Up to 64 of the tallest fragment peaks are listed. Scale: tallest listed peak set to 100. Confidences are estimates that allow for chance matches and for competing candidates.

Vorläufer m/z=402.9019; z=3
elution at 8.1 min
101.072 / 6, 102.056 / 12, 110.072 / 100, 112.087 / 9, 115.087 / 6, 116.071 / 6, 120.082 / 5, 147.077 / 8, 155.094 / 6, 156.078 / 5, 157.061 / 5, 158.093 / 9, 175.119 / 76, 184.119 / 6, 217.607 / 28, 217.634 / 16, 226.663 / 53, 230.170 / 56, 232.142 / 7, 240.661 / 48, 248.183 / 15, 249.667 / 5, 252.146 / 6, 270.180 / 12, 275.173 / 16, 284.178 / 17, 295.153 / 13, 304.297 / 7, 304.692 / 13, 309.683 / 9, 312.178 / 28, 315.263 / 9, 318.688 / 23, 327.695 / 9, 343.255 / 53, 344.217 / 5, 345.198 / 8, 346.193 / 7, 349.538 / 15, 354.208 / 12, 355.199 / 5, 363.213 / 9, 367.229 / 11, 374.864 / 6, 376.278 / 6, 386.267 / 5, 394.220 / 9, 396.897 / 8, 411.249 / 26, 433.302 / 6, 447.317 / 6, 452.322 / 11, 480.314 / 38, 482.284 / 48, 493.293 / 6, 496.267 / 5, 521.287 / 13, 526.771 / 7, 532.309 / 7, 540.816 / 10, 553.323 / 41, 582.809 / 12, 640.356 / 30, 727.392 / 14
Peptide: (tmt)-LHSSAAVHR
P(correct): 99%
Runners-up: none
Molecular formula: C49[13C]4H88N17[15N]O14
Calculated monoisotopic mass: 1205.6832 Da
Mass error: +0.6 ppm
Matched intensity: 65%
Cleavages seen: 8 of 8
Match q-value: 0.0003
Protein match: RCG59919 (Cbx6, A6HSU4)
Location: 110-118
Neutral mass: 1205.684 Da
Stretches of unproven order: none
Peak assignments: 175.119 y1 +R; 312.178 y2 +H; 411.249 y3 +V; 482.284 y4 +A; 553.323 y5 +A; 640.356 y6 +S; 727.392 y7 +S; 343.255 b1 +(tmt)-L; 480.314 b2 +H; 240.661 b2(2+); 284.178 b3(2+) +S; 327.695 b4(2+) +S; 363.213 b5(2+) +A; 158.093 y1-NH3; 295.153 y2-NH3; 394.220 y3-NH3; 275.173 b3-H2O(2+); 318.688 b4-H2O(2+); 354.208 b5-H2O(2+); 315.263 a1; 452.322 a2; 396.897 prec-H2O(3+); 110.072 immonium H; 112.087 immonium R-NH3; 230.170 whole tag

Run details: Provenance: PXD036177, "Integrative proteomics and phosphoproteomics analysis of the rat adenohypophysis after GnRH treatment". Sample origin: Rattus norvegicus. The sample: material: adenohypophysis; multiplexed conditions: negative control and GnRH (gonadorelin) treated. Enzyme used for proteolysis: trypsin. Precursors were fragmented using HCD; instrument: Q Exactive HF.